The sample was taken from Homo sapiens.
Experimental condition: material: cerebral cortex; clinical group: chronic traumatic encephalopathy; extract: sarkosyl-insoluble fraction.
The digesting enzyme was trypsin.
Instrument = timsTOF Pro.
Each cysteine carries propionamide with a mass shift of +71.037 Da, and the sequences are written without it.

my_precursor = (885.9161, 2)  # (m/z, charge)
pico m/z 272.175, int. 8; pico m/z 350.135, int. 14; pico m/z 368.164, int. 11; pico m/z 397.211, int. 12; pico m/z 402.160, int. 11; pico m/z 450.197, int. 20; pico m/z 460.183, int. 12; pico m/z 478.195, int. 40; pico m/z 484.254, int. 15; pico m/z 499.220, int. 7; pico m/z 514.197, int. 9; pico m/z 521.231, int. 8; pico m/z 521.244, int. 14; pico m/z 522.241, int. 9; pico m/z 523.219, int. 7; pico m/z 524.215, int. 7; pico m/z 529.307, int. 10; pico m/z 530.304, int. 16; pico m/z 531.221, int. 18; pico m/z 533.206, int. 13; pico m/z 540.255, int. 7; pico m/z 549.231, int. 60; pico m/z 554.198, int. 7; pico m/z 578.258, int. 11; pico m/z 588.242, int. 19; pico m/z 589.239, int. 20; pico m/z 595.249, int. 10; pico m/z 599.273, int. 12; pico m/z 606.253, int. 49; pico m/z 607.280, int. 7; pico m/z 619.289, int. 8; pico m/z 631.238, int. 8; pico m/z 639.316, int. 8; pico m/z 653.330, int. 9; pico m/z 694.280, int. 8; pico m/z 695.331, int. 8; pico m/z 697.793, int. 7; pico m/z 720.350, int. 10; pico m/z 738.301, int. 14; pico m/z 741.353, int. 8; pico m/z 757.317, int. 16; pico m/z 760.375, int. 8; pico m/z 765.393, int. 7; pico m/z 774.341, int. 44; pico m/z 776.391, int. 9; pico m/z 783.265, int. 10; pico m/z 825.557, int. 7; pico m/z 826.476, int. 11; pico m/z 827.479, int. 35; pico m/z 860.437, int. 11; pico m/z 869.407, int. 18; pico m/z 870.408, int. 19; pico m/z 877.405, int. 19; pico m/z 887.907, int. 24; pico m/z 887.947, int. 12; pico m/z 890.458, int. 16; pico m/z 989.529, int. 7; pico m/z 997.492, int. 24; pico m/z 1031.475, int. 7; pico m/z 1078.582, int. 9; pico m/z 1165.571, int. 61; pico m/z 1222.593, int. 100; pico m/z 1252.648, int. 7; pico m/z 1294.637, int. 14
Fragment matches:
350.135  b3+
397.211  y3+
402.160  internal SDQA
450.197  a4+
460.183  b4-H2O+
478.195  b4+
531.221  b5-H2O+
549.231  b5+
578.258  a6+
588.242  b6-H2O+
599.273  y5+
606.253  b6+
757.317  b8-NH3+
774.341  b8+
869.407  b9-H2O+
870.408  b9-NH3+
877.405  p-NH3++
997.492  y9+
1165.571  y11+
1222.593  y12+
Match: FSDQAGPAIPTSN(+0.98)SYSK
Probability correct: 0.85
Other candidates: other (prob. 0.15)
Modified residues: deamidation on N13
Elemental formula: C77H115N19O29
Monoisotopic mass: 1769.8108 Da
Mass error: +3.9 ppm
Bonds covered: 7 of 16
Protein match: Isoform 13 of Serine/threonine-protein kinase MARK2 (MARK2, Q7KZI7-13)
Observed mass: 1769.818 Da